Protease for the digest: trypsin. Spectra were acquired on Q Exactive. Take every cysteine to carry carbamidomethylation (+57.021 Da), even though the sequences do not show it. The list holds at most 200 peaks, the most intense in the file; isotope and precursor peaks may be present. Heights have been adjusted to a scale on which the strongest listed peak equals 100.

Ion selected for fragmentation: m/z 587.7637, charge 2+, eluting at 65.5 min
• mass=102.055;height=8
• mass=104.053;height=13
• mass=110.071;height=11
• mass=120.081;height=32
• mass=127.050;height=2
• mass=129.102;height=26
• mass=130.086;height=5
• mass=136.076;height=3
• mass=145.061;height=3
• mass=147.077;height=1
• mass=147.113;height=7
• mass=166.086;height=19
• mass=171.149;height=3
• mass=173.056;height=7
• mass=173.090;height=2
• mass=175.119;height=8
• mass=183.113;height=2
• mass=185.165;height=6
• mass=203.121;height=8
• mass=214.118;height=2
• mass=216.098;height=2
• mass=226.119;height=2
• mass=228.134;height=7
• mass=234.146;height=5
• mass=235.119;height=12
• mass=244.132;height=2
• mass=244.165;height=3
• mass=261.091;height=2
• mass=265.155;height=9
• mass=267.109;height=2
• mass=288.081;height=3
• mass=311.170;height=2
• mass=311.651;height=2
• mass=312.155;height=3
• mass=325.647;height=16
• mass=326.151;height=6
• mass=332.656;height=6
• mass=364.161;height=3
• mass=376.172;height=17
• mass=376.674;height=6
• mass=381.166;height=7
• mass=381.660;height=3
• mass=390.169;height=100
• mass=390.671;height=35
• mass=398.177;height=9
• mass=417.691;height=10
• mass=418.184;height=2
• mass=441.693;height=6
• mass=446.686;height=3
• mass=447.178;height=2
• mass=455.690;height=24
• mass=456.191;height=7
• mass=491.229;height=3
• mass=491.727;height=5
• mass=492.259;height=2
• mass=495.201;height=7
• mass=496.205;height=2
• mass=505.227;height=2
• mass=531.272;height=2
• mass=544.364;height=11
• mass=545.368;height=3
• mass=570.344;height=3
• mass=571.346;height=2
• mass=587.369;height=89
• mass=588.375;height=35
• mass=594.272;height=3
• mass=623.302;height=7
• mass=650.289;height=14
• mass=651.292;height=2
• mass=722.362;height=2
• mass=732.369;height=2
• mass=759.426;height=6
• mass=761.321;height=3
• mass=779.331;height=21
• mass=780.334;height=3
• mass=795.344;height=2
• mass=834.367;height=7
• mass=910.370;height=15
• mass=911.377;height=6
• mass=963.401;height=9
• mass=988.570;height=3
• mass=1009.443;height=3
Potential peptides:
#1 DGDKPHEMVF 0.99
PTMs: none
Molecular formula: C51H75N13O17S
Calculated monoisotopic mass: 1173.5125 Da
Error: +0.3 ppm
Matched intensity: 54%
Bond coverage: 6 of 9
Neutral mass: 1173.513 Da
Interpreted peaks:
166.09 → y1
265.16 → y2
173.06 → b2
288.08 → b3
650.29 → b6
325.65 → b6^2
779.33 → b7
390.17 → b7^2
910.37 → b8
455.69 → b8^2
1009.44 → b9
505.23 → b9^2
761.32 → b7-H2O
381.17 → b7-H2O^2
381.66 → b7-NH3^2
446.69 → b8-H2O^2
447.18 → b8-NH3^2
145.06 → a2
235.12 → PH internal
261.09 → EM internal
267.11 → HE internal
364.16 → PHE internal
492.26 → KPHE internal
495.20 → PHEM internal
594.27 → PHEMV internal
102.06 → immonium E
104.05 → immonium M
110.07 → immonium H
120.08 → immonium F
326.15 → b6^2 13C
390.67 → b7^2 13C
456.19 → b8^2 13C
496.21 → PHEM internal 13C
651.29 → b6 13C
780.33 → b7 13C
911.38 → b8 13C